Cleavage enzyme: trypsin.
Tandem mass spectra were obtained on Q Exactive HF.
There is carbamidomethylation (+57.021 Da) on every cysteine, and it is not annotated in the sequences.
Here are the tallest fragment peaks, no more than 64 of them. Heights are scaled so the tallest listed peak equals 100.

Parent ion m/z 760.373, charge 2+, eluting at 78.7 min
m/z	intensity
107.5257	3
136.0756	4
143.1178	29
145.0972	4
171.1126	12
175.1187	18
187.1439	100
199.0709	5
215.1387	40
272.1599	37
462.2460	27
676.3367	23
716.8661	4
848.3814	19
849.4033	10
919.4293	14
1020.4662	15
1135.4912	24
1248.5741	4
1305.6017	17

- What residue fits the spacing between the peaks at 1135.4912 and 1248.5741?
  Difference 113.0829, in line with leucine or isoleucine (L/I) (residue mass 113.0841).

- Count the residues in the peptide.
  Number of residues: 14.

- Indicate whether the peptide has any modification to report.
  No, none.

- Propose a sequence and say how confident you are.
  TLGLDTAGDVDWTR
ID confidence: 99%

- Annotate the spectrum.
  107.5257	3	?
136.0756	4	?
143.1178	29	int(LG-CO)
145.0972	4	?
171.1126	12	int(LG)
175.1187	18	y(1)
187.1439	100	a(2)
199.0709	5	?
215.1387	40	b(2)
272.1599	37	b(3)
462.2460	27	y(3)
676.3367	23	y(5)
716.8661	4	?
848.3814	19	y(7)
849.4033	10	?
919.4293	14	y(8)
1020.4662	15	y(9)
1135.4912	24	y(10)
1248.5741	4	y(11)
1305.6017	17	y(12)

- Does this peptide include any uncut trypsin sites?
  No missed sites.

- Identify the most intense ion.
  m/z: 187.1439 | Ion: a(2) | Description: the first 2 residues (TL), charge 1+, minus CO

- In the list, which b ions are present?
  b2 and b3.